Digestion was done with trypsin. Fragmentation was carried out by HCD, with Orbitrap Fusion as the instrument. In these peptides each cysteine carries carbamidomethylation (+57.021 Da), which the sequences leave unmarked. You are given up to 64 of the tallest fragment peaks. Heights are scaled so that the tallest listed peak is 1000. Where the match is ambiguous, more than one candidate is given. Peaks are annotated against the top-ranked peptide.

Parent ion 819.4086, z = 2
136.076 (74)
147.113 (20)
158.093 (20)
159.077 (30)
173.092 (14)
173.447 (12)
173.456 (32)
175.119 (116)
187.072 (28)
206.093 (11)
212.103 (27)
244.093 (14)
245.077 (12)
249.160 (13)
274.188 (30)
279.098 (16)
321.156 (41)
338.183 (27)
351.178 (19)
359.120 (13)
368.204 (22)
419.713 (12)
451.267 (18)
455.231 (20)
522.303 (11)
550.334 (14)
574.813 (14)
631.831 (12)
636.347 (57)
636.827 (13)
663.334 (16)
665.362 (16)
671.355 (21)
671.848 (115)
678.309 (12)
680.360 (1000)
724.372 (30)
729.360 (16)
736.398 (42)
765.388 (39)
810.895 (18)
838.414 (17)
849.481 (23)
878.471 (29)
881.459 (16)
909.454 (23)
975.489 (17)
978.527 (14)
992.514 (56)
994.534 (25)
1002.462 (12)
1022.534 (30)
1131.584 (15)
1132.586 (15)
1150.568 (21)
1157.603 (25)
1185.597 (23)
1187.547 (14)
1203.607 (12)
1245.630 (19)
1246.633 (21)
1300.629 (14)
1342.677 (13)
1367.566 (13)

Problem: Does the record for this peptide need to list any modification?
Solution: No, none.

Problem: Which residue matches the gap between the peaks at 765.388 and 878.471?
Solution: Taking the difference yields 113.083, in agreement with leucine or isoleucine (L/I), residue mass 113.084.

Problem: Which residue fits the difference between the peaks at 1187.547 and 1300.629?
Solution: Delta = 113.082; match: leucine or isoleucine (L/I) (residue mass 113.084).

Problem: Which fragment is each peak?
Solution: 175.119 (y1), 338.183 (y2), 451.267 (y3), 522.303 (y4), 636.347 (y5), 765.388 (y6), 878.471 (y7), 992.514 (y8), 574.813 (y9^2+), 631.831 (y10^2+), 680.360 (y11^2+), 279.098 (b2), 1002.462 (b8), 1187.547 (b10), 1300.629 (b11), 158.093 (y1-NH3), 321.156 (y2-NH3), 975.489 (y8-NH3), 1131.584 (y9-NH3), 1245.630 (y10-NH3), 1342.677 (y11-NH3), 671.355 (y11-H2O^2+), 671.848 (y11-NH3^2+), 729.360 (y12-NH3^2+), 810.895 (p-NH3^2+), 212.103 (PN internal), 244.093 (EN internal), 368.204 (PNR internal), 724.372 (PNRNLE internal), 136.076 (imm(Y)), 1132.586 (y9-NH3 iso1), 1246.633 (y10-NH3 iso1)

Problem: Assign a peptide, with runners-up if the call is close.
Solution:
1. YDPNRNLENALYR (99%)

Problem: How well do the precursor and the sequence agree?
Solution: The theoretical value, m/z 819.4052, yields a relative error of +4.2 ppm.

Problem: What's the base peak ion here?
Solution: At m/z 680.360 the ion is y11^2+, which denotes the last 11 residues (PNRNLENALYR), charge 2+.

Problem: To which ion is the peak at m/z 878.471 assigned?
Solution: That peak, m/z 878.471, is y7: the last 7 residues (LENALYR), charge 1+.